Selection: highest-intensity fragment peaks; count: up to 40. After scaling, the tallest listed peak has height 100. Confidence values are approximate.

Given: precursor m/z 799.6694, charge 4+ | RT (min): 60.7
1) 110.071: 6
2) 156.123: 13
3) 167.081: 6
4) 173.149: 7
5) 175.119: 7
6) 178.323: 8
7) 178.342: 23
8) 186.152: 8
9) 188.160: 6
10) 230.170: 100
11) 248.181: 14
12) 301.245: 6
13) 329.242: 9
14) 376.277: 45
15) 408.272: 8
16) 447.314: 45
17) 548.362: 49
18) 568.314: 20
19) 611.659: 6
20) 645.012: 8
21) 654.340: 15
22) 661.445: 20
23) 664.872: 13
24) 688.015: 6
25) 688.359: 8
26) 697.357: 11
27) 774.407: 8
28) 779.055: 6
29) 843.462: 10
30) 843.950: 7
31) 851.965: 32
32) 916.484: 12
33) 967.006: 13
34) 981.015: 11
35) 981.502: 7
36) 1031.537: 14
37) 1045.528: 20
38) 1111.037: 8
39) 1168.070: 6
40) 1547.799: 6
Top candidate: [+229.1629]-VK[+229.1629]EMNERLEDEEEMNAELTAK[+229.1629]
Match probability: 0.99
Calculated monoisotopic mass: 3194.6408 Da | Precursor mass error: +2.4 ppm | Explained intensity: 71% | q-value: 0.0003 | Observed mass: 3194.648 Da | Order taken from the database: K2-E3, M4-D10, A16-E17
Fragment annotation: 230.170 [intact tag] | 301.245 [a1] | 329.242 [b1] | 376.277 [y1] | 408.272 [b3 2+] | 447.314 [y2] | 548.362 [y3] | 568.314 [b10 3+] | 654.340 [b12 3+] | 661.445 [y4] | 664.872 [b7-NH3 2+] | 697.357 [b13 3+] | 779.055 [b15 3+] | 843.462 [b10-NH3 2+] | 851.965 [b10 2+] | 916.484 [b11 2+] | 981.015 [b12 2+] | 1045.528 [b13 2+] | 1111.037 [b14 2+] | 1168.070 [b15 2+]

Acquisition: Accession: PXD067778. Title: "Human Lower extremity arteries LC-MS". organism=Homo sapiens. Enzymatic digestion was performed using trypsin. Data were collected with HCD fragmentation on TripleTOF 5600.